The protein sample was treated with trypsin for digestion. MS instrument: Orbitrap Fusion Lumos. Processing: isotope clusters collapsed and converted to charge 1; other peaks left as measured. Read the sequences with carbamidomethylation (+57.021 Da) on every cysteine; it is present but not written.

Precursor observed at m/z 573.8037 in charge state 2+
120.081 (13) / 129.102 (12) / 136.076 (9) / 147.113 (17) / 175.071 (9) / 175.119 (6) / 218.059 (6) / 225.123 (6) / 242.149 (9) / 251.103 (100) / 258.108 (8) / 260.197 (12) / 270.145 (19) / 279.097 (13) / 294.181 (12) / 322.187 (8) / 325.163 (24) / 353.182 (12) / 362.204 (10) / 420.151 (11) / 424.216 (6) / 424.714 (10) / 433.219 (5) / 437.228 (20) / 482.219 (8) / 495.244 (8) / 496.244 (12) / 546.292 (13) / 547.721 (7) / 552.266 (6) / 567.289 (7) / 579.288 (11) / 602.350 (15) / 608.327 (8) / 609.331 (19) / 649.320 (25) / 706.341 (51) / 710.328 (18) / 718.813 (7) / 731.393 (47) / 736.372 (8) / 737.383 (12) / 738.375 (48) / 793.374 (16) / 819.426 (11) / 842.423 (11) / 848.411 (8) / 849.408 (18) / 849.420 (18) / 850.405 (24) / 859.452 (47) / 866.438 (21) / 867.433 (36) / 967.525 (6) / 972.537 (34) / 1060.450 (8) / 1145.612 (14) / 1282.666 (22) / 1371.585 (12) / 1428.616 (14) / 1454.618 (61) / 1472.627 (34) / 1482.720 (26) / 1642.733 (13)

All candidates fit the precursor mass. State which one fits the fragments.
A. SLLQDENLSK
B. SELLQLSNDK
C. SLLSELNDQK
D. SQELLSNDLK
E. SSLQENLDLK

E, that is, SSLQENLDLK. Matched b and y ion counts: 1 for A, 1 for B, 1 for C, 2 for D and 7 for E.

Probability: 0.99
Matched peaks: 147.11 [y1], 260.20 [y2], 602.35 [y5], 731.39 [y6], 859.45 [y7], 972.54 [y8], 175.07 [b2], 129.10 [y1-H2O], 842.42 [y7-NH3], 270.15 [b3-H2O]